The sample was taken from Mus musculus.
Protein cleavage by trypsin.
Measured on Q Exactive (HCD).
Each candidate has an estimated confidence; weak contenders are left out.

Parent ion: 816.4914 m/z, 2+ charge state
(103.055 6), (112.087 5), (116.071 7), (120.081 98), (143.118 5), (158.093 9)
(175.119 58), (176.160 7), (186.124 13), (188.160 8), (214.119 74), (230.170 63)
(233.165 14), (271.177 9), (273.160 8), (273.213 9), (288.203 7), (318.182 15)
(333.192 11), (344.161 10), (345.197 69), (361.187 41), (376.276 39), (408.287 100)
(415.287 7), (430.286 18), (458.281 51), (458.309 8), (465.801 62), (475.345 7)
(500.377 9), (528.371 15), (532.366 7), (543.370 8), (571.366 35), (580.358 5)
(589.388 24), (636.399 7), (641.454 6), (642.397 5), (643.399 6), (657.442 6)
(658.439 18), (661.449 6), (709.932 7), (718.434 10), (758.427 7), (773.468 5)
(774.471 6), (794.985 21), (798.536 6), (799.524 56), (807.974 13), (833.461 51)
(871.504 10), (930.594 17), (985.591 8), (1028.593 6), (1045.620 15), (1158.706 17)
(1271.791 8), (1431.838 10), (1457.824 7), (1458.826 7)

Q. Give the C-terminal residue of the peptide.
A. K, lysine.

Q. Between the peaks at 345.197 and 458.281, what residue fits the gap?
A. The gap amounts to 113.084; the matching residue is leucine or isoleucine (L/I) at residue mass 113.084.

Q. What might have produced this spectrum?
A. (+229.16)-DLLFDPLGGVK(+229.16) [0.99]

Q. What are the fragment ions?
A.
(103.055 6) ?, (112.087 5) ?, (116.071 7) ?, (120.081 98) F immonium, (143.118 5) ?, (158.093 9) ?
(175.119 58) ?, (176.160 7) ?, (186.124 13) ?, (188.160 8) ?, (214.119 74) int GGV, (230.170 63) whole tag
(233.165 14) ?, (271.177 9) ?, (273.160 8) ?, (273.213 9) ?, (288.203 7) ?, (318.182 15) ?
(333.192 11) ?, (344.161 10) ?, (345.197 69) b1, (361.187 41) ?, (376.276 39) y1, (408.287 100) ?
(415.287 7) ?, (430.286 18) a2, (458.281 51) b2, (458.309 8) ?, (465.801 62) ?, (475.345 7) y2
(500.377 9) ?, (528.371 15) ?, (532.366 7) y3, (543.370 8) a3, (571.366 35) b3, (580.358 5) ?
(589.388 24) y4, (636.399 7) ?, (641.454 6) ?, (642.397 5) ?, (643.399 6) ?, (657.442 6) ?
(658.439 18) ?, (661.449 6) ?, (709.932 7) ?, (718.434 10) b4, (758.427 7) ?, (773.468 5) ?
(774.471 6) ?, (794.985 21) ?, (798.536 6) ?, (799.524 56) y6, (807.974 13) precursor-NH3^2, (833.461 51) b5
(871.504 10) ?, (930.594 17) ?, (985.591 8) ?, (1028.593 6) ?, (1045.620 15) ?, (1158.706 17) ?
(1271.791 8) ?, (1431.838 10) ?, (1457.824 7) ?, (1458.826 7) ?

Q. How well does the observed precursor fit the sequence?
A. The deviation from the calculated m/z of 816.4923 is -1.1 ppm.

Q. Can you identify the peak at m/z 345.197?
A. That's b1 at m/z 345.197, in other words the first residue (D), charge 1+.

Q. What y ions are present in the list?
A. y1, y2, y3, y4 and y6.